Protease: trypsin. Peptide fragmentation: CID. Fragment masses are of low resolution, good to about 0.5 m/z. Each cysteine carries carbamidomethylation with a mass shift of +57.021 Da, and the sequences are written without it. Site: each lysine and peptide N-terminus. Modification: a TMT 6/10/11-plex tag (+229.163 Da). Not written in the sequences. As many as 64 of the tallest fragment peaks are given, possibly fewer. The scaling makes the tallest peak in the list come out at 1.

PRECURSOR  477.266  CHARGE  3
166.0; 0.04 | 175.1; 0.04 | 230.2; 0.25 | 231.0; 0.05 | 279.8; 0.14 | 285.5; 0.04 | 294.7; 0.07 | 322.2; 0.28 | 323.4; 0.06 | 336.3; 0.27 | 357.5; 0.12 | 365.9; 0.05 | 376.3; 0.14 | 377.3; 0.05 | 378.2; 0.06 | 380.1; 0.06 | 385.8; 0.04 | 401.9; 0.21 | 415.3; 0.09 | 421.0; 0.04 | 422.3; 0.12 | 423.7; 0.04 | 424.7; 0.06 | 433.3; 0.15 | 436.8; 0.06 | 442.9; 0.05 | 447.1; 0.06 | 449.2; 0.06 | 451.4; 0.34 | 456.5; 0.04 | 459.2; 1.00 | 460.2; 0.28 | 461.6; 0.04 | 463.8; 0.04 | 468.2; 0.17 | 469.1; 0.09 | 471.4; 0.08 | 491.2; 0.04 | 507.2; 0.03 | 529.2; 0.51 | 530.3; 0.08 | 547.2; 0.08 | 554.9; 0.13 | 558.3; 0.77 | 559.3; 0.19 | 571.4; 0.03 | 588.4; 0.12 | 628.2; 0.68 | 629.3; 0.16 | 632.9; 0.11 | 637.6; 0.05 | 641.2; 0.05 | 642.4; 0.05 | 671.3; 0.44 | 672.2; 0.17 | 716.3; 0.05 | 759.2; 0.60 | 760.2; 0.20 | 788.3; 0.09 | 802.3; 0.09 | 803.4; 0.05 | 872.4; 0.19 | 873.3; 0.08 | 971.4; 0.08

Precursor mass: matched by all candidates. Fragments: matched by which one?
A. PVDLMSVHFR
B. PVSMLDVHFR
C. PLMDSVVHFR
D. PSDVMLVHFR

Best fit: D
Matches among the b and y ions: 11 for A, 10 for B, 11 for C and 17 for D.

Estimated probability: 0.99
Fragment assignments: 459.2 [y3] | 558.3 [y4] | 628.2 [b4 or b9++] | 759.2 [b5] | 529.2 [b3] | 671.3 [y5] | 451.4 [y7++] | 322.2 [y2] | 460.2 [y3 13C] | 336.3 [y5++] | 230.2 [y3++] | 401.9 [y6++] | 760.2 [b5 13C] | 872.4 [b6] | 559.3 [y4 13C] | 672.2 [y5 13C] | 279.8 [y4++] | 554.9 [b8++] | 802.3 [y6] | 530.3 [b3 13C] | 873.3 [b6 13C] | 971.4 [b7] | 380.1 [b5++] | 436.8 [b6++] | 803.4 [y6 13C] | 175.1 [y1]